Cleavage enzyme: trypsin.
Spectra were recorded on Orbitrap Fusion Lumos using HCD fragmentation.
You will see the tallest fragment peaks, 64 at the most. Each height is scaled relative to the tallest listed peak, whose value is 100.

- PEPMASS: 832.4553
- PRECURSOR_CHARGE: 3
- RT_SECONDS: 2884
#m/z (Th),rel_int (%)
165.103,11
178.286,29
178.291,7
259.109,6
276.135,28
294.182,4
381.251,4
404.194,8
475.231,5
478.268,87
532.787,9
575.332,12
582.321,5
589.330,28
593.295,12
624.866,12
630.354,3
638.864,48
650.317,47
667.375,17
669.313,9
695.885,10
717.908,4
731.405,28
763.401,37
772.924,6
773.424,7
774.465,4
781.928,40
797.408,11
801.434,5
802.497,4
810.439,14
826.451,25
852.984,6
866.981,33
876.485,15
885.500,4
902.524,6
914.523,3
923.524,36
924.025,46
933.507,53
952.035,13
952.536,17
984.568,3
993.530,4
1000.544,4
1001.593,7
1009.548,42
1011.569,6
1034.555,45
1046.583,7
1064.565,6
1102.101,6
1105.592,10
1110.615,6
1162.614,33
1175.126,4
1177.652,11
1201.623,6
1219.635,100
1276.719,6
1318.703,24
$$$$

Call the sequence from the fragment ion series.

With m/z 832.4553 and charge 3+, the precursor has a neutral mass of 2494.344 Da.

y-ion series, C-terminus onward, starting at 19.018 (water plus a proton):
y2 294.182: +275.164 = a gap that may be F + K (this step gives no order)
y4 478.268: +184.086 = a gap that may be P + S (this step gives no order)
y5 593.295: +115.027 = D
y6 650.317: +57.022 = G
y7 763.401: +113.084 = L/I
y8 876.485: +113.084 = L/I
y9 933.507: +57.022 = G
y10 1034.555: +101.048 = T
y11 1105.592: +71.037 = A
y12 1162.614: +57.022 = G
y13 1219.635: +57.021 = G
y14 1318.703: +99.068 = V
Final y -> MH+: 1176.65 = a gap of unknown composition

b ladder, starting at 1.007 for a proton, read from the N-terminus:
b2 276.135: +275.128 = a gap that may be F + Q, or K + M(+15.99) (this step gives no order)
b3 404.194: +128.059 = Q
b4 475.231: +71.037 = A
b6 669.313: +194.082 = a gap that may be G + H (this step gives no order)
b7 797.408: +128.095 = K
b9 993.530: +196.122 = a gap that may be P + V (this step gives no order)
b10 1064.565: +71.035 = A
b11 1177.652: +113.087 = L/I
b12 1276.719: +99.067 = V

Partial sequence: <gap 275.128>QA<gap 194.082>K<gap 196.122>ALVGGATGLLGD<gap 184.086><gap 275.164>. Read L as L or I.

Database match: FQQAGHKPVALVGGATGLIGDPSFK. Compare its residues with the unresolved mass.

275.128 = FQ (calculated 275.127)
194.082 = GH (calculated 194.080)
196.122 = PV (calculated 196.121)
184.086 = PS (calculated 184.085)
275.164 = FK (calculated 275.163)
Whole peptide: calculated 2494.333 Da, measured 2494.344.

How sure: high
Labelled peaks: 259.109 (b2-NH3), 276.135 (b2), 294.182 (y2), 381.251 (internal-PVAL), 404.194 (b3), 475.231 (b4), 478.268 (y4), 532.787 (b10(2+)), 589.330 (b11(2+)), 593.295 (y5), 630.354 (b12-NH3(2+)), 638.864 (b12(2+)), 650.317 (y6), 667.375 (b13(2+)), 669.313 (b6), 695.885 (b14(2+)), 731.405 (b15(2+)), 763.401 (y7), 772.924 (b16-H2O(2+)), 773.424 (b16-H2O(2+) iso1), 781.928 (b16(2+)), 797.408 (b7), 810.439 (b17(2+)), 826.451 (parent-H2O(3+)), 866.981 (b18(2+)), 876.485 (y8), 914.523 (b19-H2O(2+)), 923.524 (b19(2+)), 924.025 (b19(2+) iso1), 933.507 (y9), 952.035 (b20(2+)), 952.536 (b20(2+) iso1), 993.530 (b9), 1000.544 (b21-H2O(2+)), 1009.548 (b21(2+)), 1034.555 (y10), 1046.583 (y22(2+)), 1064.565 (b10), 1102.101 (y23-NH3(2+)), 1105.592 (y11), 1110.615 (y23(2+)), 1162.614 (y12), 1175.126 (b24(2+)), 1177.652 (b11), 1201.623 (y13-H2O), 1219.635 (y13), 1276.719 (b12), 1318.703 (y14)